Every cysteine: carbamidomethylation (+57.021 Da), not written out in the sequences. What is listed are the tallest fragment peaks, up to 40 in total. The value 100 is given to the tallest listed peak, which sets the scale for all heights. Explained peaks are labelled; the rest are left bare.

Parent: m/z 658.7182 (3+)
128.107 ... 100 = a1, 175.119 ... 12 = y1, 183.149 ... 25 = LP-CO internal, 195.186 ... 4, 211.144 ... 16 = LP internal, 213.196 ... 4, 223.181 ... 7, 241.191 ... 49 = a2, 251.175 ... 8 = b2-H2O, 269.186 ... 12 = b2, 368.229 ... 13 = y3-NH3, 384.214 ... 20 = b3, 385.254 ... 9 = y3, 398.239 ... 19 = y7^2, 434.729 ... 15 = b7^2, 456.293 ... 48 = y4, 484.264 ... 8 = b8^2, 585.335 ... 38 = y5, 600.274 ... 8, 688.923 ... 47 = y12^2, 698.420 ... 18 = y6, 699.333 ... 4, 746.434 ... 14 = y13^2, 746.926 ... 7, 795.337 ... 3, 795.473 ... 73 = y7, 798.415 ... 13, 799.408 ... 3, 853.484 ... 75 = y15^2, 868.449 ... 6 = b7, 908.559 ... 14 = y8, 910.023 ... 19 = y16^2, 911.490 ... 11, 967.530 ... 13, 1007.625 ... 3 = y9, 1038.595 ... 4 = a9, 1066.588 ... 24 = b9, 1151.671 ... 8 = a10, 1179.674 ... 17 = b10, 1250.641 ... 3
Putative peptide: (ac)-LLDVDNRVVLPIEAPIR [high, 85%]
Mods: acetylation on the N-terminus
Theoretical neutral mass: 1973.1310 Da
Mass error: +0.9 ppm
Intensity explained: 90%
Backbone bonds with an ion: 14 of 16
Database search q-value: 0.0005
Organism: Homo sapiens
Measured neutral mass: 1973.133 Da

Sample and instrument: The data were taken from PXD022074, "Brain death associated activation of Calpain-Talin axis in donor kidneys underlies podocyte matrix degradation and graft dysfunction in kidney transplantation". Sample from Homo sapiens. Sample conditions: run type: fraction series; material: kidney cortex biopsy, pooled; fraction: gel slice 20. Proteolysis: trypsin. These spectra were measured on Q Exactive HF.